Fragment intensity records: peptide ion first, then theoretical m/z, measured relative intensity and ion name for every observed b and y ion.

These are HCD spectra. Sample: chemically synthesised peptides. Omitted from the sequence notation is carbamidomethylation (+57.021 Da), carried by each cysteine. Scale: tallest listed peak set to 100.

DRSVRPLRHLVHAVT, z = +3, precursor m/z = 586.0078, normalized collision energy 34
peak 110.071 / 100 (imm H)
peak 120.066 / 70 (y1)
peak 307.672 / 24 (b5²⁺)
peak 427.230 / 14 (y4)
peak 490.791 / 11 (b8²⁺)
peak 559.320 / 14 (b9²⁺)
peak 615.863 / 12 (b10²⁺)
peak 665.397 / 20 (b11²⁺)
peak 733.926 / 15 (b12²⁺)

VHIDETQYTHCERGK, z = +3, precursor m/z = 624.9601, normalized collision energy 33
peak 147.113 / 13 (y1)
peak 204.134 / 7 (y2)
peak 233.126 / 9 (b4²⁺)
peak 237.135 / 100 (b2)
peak 350.219 / 15 (b3)
peak 360.235 / 5 (y3)
peak 393.687 / 13 (y6²⁺)
peak 444.211 / 5 (y7²⁺)
peak 489.278 / 7 (y4)
peak 525.743 / 5 (y8²⁺)
peak 594.288 / 4 (b5)
peak 640.296 / 23 (y10²⁺)
peak 649.309 / 32 (y5)
peak 695.336 / 4 (b6)
peak 704.817 / 21 (y11²⁺)
peak 762.331 / 64 (y12²⁺)
peak 786.368 / 41 (y6)
peak 818.873 / 90 (y13²⁺)
peak 823.394 / 11 (b7)
peak 887.402 / 45 (y14²⁺)
peak 887.415 / 45 (y7)
peak 1050.479 / 28 (y8)
peak 1087.505 / 4 (b9)
peak 1178.537 / 5 (y9)
peak 1279.585 / 4 (y10)

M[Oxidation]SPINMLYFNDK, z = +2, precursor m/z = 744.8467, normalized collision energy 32
peak 147.113 / 17 (y1)
peak 235.075 / 73 (b2)
peak 262.140 / 24 (y2)
peak 332.127 / 9 (b3)
peak 376.183 / 43 (y3)
peak 445.212 / 9 (b4)
peak 523.251 / 63 (y4)
peak 559.254 / 3 (b5)
peak 627.813 / 47 (y10²⁺)
peak 686.314 / 82 (y5)
peak 690.295 / 9 (b6)
peak 799.398 / 50 (y6)
peak 930.439 / 32 (y7)
peak 1044.482 / 100 (y8)
peak 1157.566 / 24 (y9)
peak 1254.619 / 76 (y10)
peak 1341.651 / 5 (y11)

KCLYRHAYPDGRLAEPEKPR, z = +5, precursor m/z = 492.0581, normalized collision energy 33
peak 136.589 / 3 (y2²⁺)
peak 175.119 / 45 (y1)
peak 200.637 / 2 (y3²⁺)
peak 272.172 / 57 (y2)
peak 289.133 / 2 (b2)
peak 313.685 / 61 (y5²⁺)
peak 378.206 / 1 (y6²⁺)
peak 384.888 / 100 (y10³⁺)
peak 423.230 / 2 (y11³⁺)
peak 429.724 / 3 (b6²⁺)
peak 455.581 / 9 (y12³⁺)
peak 465.242 / 15 (b7²⁺)
peak 529.309 / 22 (y4)
peak 544.281 / 4 (b13³⁺)
peak 546.774 / 22 (b8²⁺)
peak 567.960 / 4 (b14³⁺)
peak 576.828 / 16 (y10²⁺)
peak 579.301 / 8 (y15³⁺)
peak 595.300 / 3 (b9²⁺)
peak 610.974 / 24 (b15³⁺)
peak 626.362 / 19 (y5)
peak 631.334 / 3 (y16³⁺)
peak 634.341 / 7 (y11²⁺)
peak 643.325 / 3 (b16³⁺)
peak 652.814 / 23 (b10²⁺)
peak 681.325 / 3 (b11²⁺)
peak 682.868 / 31 (y12²⁺)
peak 685.689 / 4 (y17³⁺)
peak 686.339 / 8 (b17³⁺)
peak 723.383 / 5 (y18³⁺)
peak 755.405 / 3 (y6)
peak 764.399 / 5 (y13²⁺)

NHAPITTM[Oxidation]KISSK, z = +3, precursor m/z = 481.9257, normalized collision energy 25
peak 147.113 / 7 (y1)
peak 234.145 / 4 (y2)
peak 252.109 / 61 (b2)
peak 281.682 / 1 (y5²⁺)
peak 317.669 / 6 (b6²⁺)
peak 321.177 / 8 (y3)
peak 323.146 / 34 (b3)
peak 355.199 / 5 (y6²⁺)
peak 405.723 / 12 (y7²⁺)
peak 420.199 / 6 (b4)
peak 434.261 / 11 (y4)
peak 456.247 / 14 (y8²⁺)
peak 505.758 / 1 (b9²⁺)
peak 533.283 / 19 (b5)
peak 561.315 / 52 (y10²⁺)
peak 562.356 / 9 (y5)
peak 596.834 / 100 (y11²⁺)
peak 605.816 / 3 (b11²⁺)
peak 634.331 / 7 (b6)
peak 649.332 / 3 (b12²⁺)
peak 665.363 / 3 (y12²⁺)
peak 709.391 / 13 (y6)
peak 735.378 / 3 (b7)
peak 810.439 / 13 (y7)
peak 882.414 / 1 (b8)
peak 911.487 / 11 (y8)
peak 1024.571 / 1 (y9)

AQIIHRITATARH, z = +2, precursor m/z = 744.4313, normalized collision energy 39
peak 156.077 / 37 (y1)
peak 200.103 / 100 (b2)
peak 313.187 / 36 (b3)
peak 463.270 / 7 (y8²⁺)
peak 502.804 / 4 (b9²⁺)
peak 531.799 / 3 (y9²⁺)
peak 555.300 / 4 (y5)
peak 563.330 / 5 (b5)
peak 588.341 / 4 (y10²⁺)
peak 656.347 / 6 (y6)
peak 666.897 / 22 (b12²⁺)
peak 719.431 / 10 (b6)
peak 769.432 / 11 (y7)
peak 933.563 / 5 (b8)
peak 1004.600 / 6 (b9)
peak 1105.648 / 3 (b10)
peak 1176.685 / 7 (b11)

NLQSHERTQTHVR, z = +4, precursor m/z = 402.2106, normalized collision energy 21
peak 175.119 / 3 (y1)
peak 228.134 / 14 (b2)
peak 274.187 / 3 (y2)
peak 388.539 / 13 (y9³⁺)
peak 417.550 / 52 (y10³⁺)
peak 460.236 / 100 (y11³⁺)
peak 497.931 / 57 (y12³⁺)
peak 513.776 / 7 (y8²⁺)
peak 582.305 / 13 (y9²⁺)
peak 625.821 / 12 (y10²⁺)
peak 689.850 / 3 (y11²⁺)

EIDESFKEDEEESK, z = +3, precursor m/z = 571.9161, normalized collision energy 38
peak 147.113 / 73 (y1)
peak 234.145 / 100 (y2)
peak 243.134 / 7 (b2)
peak 363.187 / 25 (y3)
peak 492.230 / 35 (y4)
peak 497.222 / 50 (y8²⁺)
peak 570.756 / 12 (y9²⁺)
peak 614.272 / 39 (y10²⁺)
peak 621.273 / 36 (y5)
peak 736.300 / 99 (y6)
peak 736.307 / 99 (y12²⁺)
peak 865.342 / 88 (y7)
peak 993.437 / 47 (y8)

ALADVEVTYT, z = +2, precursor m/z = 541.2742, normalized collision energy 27
peak 120.066 / 100 (y1)
peak 185.128 / 65 (b2)
peak 256.166 / 8 (b3)
peak 283.129 / 60 (y2)
peak 371.193 / 16 (b4)
peak 384.177 / 5 (y3)
peak 470.261 / 20 (b5)
peak 483.245 / 8 (y4)
peak 599.304 / 28 (b6)
peak 698.372 / 22 (b7)
peak 799.420 / 24 (b8)